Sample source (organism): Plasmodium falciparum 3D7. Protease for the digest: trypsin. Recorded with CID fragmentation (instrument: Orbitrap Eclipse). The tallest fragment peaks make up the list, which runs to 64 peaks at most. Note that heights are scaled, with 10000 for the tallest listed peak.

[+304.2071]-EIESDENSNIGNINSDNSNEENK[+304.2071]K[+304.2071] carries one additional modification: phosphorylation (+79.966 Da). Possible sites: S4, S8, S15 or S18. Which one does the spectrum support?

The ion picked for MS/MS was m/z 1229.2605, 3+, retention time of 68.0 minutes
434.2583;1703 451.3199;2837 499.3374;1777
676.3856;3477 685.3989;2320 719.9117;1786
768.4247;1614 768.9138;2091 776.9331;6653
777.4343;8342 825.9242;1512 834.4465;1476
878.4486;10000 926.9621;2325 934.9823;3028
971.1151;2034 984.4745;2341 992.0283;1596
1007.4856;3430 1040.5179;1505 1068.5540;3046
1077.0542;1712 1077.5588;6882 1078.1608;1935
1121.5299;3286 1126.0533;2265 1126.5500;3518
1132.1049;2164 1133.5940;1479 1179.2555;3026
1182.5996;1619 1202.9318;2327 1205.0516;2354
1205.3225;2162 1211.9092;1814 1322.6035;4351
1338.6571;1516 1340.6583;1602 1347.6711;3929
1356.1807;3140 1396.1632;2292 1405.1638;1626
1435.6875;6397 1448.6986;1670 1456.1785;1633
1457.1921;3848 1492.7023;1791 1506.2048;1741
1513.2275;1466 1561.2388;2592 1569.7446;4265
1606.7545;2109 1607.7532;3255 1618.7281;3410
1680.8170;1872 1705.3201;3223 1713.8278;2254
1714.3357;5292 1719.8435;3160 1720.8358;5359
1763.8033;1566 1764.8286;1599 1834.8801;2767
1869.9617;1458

The position is S18, as in [+304.2071]-EIESDENSNIGNINSDNS[+79.9663]NEENK[+304.2071]K[+304.2071]. The fragment evidence, y7++ at 768.9138 and y8++ at 825.9242, agrees with S18 but not with S15. Agreement with b9 at 1322.6035, b10 at 1435.6875 and b13 at 1719.8435 is found for S18 but not for S8. What is seen for b6 at 1007.4856, b9 at 1322.6035 and b10 at 1435.6875 fits S18 and does not fit S4.

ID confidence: high, 99%
Peak identities:
451.3199	y1
499.3374	y3++
685.3989	y6++
768.9138	y7++
825.9242	y8++
926.9621	y10++
1040.5179	y12++
1126.0533	y14++
1182.5996	y15++
434.2583	b1
676.3856	b3
878.4486	b5
1007.4856	b6
1121.5299	b7
1322.6035	b9
1435.6875	b10
1492.7023	b11
1606.7545	b12
1719.8435	b13
719.9117	y7-H3PO4++
776.9331	y8-H3PO4++
834.4465	y9-H3PO4++
1834.8801	y10-H2O
934.9823	y11-H3PO4++
1077.0542	y14-H3PO4++
1133.5940	y15-H3PO4++
1396.1632	y19-NH3++
1561.2388	y22-H2O++
777.4343	y8-H3PO4++ isotope
1126.5500	y14++ isotope
1607.7532	b12 isotope
1720.8358	b13 isotope